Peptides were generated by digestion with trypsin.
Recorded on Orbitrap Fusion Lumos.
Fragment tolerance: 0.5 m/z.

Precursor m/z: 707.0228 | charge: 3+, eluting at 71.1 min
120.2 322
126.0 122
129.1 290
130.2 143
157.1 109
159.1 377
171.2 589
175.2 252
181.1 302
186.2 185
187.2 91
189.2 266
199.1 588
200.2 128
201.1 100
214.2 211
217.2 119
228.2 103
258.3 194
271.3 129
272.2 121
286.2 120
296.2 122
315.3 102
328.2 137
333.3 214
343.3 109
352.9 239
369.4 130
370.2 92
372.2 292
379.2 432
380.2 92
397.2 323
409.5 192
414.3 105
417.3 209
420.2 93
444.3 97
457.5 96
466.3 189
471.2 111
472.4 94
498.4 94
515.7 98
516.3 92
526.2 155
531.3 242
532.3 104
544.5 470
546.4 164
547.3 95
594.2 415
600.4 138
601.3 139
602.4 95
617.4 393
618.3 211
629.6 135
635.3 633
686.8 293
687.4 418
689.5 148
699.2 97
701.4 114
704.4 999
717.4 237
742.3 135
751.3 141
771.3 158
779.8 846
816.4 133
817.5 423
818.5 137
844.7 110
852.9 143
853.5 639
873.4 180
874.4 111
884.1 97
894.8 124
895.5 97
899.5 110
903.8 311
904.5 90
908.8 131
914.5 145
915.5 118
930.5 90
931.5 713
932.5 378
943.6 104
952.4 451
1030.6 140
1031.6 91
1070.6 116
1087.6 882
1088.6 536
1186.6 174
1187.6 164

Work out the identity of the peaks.
ion	m/z
y6	704.4
y10	1087.6
y14++	779.8
y8	931.5
y17+++	635.3
b2-H2O	199.1
y10 isotope	1088.6
y10++	544.5
y17++	952.4
y7	817.5
y11++	594.2
y5	617.4
y8 isotope	932.5
immonium W	159.1
b4-H2O	397.2
immonium F	120.2
y16++	903.8
y12++	686.8
y1	175.2
y5 isotope	618.3
y3	417.3
y8++	466.3
y11	1186.6
y4	546.4
y11 isotope	1187.6
y8-NH3	914.5
y9	1030.6
b6-H2O	601.3
y7 isotope	818.5
b3-H2O	296.2
a3 or y2-NH3	286.2
b2	217.2
p-H2O+++	701.4
y1-H2O	157.1
y9 isotope	1031.6

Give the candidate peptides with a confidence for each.
  ESPTFGQWVGVNLSAENKR [99%]

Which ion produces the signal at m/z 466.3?
Ion: y8++. m/z: 466.3. Corresponds to the last 8 residues (NLSAENKR), charge 2+.

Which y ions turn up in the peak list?
y1, y3, y4, y5, y6, y7, y8, y9, y10, y11, y12, y14, y16 and y17.